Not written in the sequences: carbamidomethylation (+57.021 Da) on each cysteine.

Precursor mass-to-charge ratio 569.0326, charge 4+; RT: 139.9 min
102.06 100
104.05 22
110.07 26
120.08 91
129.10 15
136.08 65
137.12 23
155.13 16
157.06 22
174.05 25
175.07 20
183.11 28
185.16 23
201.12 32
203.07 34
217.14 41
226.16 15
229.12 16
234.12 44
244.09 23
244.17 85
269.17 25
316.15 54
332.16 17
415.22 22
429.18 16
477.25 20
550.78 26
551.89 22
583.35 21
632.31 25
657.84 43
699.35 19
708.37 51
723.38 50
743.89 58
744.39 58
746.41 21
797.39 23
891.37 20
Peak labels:
m/z 244.17: y2
m/z 746.41: y6
m/z 657.84: y11^2
m/z 708.37: y12^2
m/z 743.89: y13^2
m/z 203.07: b2
m/z 316.15: b3
m/z 415.22: b4
m/z 129.10: y1-H2O
m/z 226.16: y2-H2O
m/z 175.07: a2
m/z 201.12: DL-CO internal
m/z 229.12: DL internal
m/z 244.09: NE internal
m/z 102.06: E immonium
m/z 110.07: H immonium
m/z 120.08: F immonium
m/z 136.08: Y immonium
m/z 744.39: y13^2 isotope
Putative peptide: SDLVNEEATGQFHVYPELPK
P(correct): 0.90
Next best: none found
PTMs: none
Elemental formula: C102H153N25O34
Intensity explained: 61%
Precursor neutral mass: 2272.101 Da

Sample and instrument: The origin of the sample is Homo sapiens. The sample: material: breast tumour tissue (FFPE) spiked with super-SILAC mix. Cleaved with trypsin. The peptide ions were fragmented by HCD.